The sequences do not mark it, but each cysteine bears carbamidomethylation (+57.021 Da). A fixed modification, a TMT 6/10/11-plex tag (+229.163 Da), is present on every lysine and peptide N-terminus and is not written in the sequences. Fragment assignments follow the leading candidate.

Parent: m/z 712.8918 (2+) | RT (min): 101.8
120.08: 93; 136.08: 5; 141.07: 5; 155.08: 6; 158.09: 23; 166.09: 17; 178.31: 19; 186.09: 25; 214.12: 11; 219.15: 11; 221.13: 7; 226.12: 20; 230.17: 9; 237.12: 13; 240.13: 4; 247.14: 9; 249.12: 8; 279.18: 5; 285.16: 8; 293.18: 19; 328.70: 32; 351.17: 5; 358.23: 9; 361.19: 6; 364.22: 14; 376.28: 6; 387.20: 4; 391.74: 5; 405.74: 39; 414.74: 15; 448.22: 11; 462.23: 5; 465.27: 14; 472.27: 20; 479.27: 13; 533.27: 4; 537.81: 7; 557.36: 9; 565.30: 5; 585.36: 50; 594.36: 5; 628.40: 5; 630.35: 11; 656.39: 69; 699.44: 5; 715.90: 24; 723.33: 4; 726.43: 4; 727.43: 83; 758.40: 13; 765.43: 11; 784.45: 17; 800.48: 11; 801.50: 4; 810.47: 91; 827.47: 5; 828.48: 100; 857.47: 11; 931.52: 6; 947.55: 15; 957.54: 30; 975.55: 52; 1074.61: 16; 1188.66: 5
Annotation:
- 828.48: b6
- 120.08: F immonium
- 810.47: b6-H2O
- 727.43: b5
- 656.39: b4
- 975.55: b7
- 585.36: b3
- 957.54: b7-H2O
- 186.09: int NA
- 158.09: int NA-CO
- 472.27: b2
- 166.09: y1
- 1074.61: b8
- 947.55: a7
- 237.12: y2
- 214.12: int VN
- 219.15: int FV-CO
- 800.48: a6
- 230.17: cleaved tag
- 247.14: int FV
- 557.36: a3
- 358.23: b1
- 249.12: int TF
- 285.16: int VNA
- 221.13: int TF-CO
- 361.19: int FVN
- 351.17: y3
- 628.40: a4
- 1188.66: b9
- 699.44: a5
- 462.23: int TFVN
Sequences that fit:
1) QNLAATFVNAF (0.99)
Molecular formula: C63[13C]4H102N15[15N]O18; Precursor error: +2.0 ppm; Neutral mass: 1423.769 Da; Termini: one end was not made by the enzyme; Residues whose order the peaks leave open: none

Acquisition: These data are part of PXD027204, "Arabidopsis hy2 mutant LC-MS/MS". This sample is of Arabidopsis thaliana origin. Conditions of this sample: strain: Col-4; material: seedlings; genotype: wild type; medium: half-strength Murashige and Skoog, 1% sucrose, agar; fraction: 5. The proteins underwent trypsin digestion. How were the spectra acquired? On Orbitrap Fusion Lumos, using HCD.